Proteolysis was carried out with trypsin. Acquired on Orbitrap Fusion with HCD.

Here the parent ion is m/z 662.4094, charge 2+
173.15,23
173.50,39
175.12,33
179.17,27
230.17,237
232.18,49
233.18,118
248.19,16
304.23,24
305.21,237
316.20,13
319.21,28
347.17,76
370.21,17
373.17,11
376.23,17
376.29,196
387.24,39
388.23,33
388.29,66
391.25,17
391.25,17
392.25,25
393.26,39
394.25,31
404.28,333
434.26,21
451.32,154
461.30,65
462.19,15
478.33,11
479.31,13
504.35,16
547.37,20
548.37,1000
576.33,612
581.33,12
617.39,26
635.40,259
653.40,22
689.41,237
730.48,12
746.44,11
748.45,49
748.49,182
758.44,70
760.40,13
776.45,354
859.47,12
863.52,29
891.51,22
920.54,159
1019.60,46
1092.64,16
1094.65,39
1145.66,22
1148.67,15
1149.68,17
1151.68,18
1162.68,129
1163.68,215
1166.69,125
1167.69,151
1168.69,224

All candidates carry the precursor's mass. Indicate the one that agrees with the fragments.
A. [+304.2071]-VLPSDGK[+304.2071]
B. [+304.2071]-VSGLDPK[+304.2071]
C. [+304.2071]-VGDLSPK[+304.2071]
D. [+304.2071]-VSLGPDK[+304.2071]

Best fit: C
The matched b and y ions number 3 for A, 5 for B, 11 for C and 3 for D.

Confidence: 99%
Marked peaks:
548.37: y(2)+
576.33: b(3)+
776.45: b(5)+
404.28: b(1)+
635.40: y(3)+
689.41: b(4)+
305.21: intact tag
376.29: a(1)+
748.49: y(4)+
920.54: y(6)+
451.32: y(1)+
758.44: b(5)-H2O+
461.30: b(2)+
748.45: a(5)+
863.52: y(5)+
617.39: y(3)-H2O+
653.40: prec-H2O++
730.48: y(4)-H2O+
373.17: internal GDLS